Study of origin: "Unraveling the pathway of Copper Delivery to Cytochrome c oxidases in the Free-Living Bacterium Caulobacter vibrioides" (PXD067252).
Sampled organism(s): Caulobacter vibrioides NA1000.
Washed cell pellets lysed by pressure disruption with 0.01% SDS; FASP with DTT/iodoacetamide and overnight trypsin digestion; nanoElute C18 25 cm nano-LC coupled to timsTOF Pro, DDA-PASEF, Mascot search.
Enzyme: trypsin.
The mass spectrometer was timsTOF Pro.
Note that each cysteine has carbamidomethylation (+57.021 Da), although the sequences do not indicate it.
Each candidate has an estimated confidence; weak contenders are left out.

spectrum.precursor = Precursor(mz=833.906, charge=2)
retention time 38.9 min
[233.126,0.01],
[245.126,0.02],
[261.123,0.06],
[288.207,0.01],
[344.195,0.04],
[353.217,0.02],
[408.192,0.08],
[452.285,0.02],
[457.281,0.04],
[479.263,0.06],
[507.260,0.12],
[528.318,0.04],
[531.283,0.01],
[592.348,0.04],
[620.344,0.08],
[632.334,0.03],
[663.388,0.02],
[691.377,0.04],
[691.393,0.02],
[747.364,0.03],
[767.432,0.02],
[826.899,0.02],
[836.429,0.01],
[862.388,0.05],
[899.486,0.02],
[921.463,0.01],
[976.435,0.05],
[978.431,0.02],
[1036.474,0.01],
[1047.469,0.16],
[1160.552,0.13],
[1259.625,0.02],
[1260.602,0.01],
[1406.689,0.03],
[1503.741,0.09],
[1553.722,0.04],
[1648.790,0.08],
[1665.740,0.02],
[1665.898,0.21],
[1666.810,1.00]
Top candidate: YPFVLANDDTQDRL (high)
Modified residues: none; Share of listed intensity explained: 80%; Bond coverage: 10 of 13; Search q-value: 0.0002; Species: Caulobacter vibrioides; Precursor neutral mass: 1665.797 Da; Specificity: one end was not made by the enzyme; Order not fixed by the main ion series: Q11-L14
Annotation: 233.126 (a(2)), 261.123 (b(2)), 344.195 (int(PFV)), 408.192 (b(3)), 457.281 (int(PFVL)), 479.263 (a(4)), 507.260 (b(4)), 528.318 (int(PFVLA)), 531.283 (y(4)), 592.348 (a(5)), 620.344 (b(5)), 632.334 (y(5)), 663.388 (a(6)), 691.377 (b(6)), 747.364 (y(6)), 862.388 (y(7)), 976.435 (y(8)), 1047.469 (y(9)), 1160.552 (y(10)), 1259.625 (y(11)), 1406.689 (y(12)), 1503.741 (y(13)), 1666.810 (precursor)